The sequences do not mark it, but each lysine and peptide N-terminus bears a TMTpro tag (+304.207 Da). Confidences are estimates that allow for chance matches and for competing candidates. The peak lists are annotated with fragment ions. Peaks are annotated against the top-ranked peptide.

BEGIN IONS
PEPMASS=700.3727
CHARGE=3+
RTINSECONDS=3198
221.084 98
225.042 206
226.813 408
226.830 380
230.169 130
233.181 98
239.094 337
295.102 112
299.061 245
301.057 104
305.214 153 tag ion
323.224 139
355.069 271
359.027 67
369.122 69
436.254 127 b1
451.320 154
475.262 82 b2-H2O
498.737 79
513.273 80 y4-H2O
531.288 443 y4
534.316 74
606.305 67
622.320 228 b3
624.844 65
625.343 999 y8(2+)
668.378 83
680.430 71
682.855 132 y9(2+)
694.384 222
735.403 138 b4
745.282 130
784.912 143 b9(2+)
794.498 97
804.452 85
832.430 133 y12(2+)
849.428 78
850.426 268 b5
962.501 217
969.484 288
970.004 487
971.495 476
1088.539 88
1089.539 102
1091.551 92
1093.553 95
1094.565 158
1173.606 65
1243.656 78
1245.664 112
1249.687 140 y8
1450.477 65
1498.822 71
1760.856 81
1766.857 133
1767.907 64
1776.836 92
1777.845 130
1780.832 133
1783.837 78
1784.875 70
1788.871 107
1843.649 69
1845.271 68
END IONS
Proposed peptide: MGELN[+0.9840]GNKDQLDR, 70%; alternatively another sequence or form, 30%

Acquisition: For digestion, trypsin was used. Tandem mass spectra were obtained on Orbitrap Fusion Lumos.